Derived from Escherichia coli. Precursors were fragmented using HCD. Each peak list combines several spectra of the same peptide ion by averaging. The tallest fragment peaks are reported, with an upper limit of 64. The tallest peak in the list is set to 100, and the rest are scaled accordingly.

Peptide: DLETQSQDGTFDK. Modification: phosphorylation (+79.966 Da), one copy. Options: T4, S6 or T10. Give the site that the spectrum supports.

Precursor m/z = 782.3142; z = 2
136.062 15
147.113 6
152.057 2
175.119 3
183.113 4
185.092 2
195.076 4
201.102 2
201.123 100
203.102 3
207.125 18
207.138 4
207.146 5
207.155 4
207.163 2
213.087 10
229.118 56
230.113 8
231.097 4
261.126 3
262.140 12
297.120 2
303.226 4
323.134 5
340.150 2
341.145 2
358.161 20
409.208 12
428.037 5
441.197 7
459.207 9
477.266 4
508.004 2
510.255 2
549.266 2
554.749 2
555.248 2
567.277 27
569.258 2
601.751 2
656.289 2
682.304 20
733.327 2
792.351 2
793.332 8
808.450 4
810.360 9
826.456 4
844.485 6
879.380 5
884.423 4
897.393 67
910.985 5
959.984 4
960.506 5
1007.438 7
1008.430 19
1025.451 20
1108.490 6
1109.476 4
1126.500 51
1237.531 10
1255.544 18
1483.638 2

Localization to T4 is in line with y8 at 897.393 and y9 at 1025.451; localization to S6 is not. ion(s): y5 at 567.277, y6 at 682.304 and y8 at 897.393 | fits: T4 | does not fit: T10. The peptide is DLET(+79.97)QSQDGTFDK; the site is T4.

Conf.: 99%
Fragment ions: y1 (147.113); y2 (262.140); y3 (409.208); y4 (510.255); y5 (567.277); y6 (682.304); y7 (810.360); y8 (897.393); y9 (1025.451); b2 (229.118); b3 (358.161); y5-18 (549.266); y7-18 (792.351); y7-17 (793.332); y8-18 (879.380); y9-18 (1007.438); y9-17 (1008.430); y10-98 (1108.490); y10-98^2+ (554.749); y11-98 (1237.531); b3-18 (340.150); b4-98 (441.197); b5-98 (569.258); b6-98 (656.289); a2 (201.123); prec-98^2+ (733.327); y10-98^2+ isotope (555.248); y10-98 isotope (1109.476)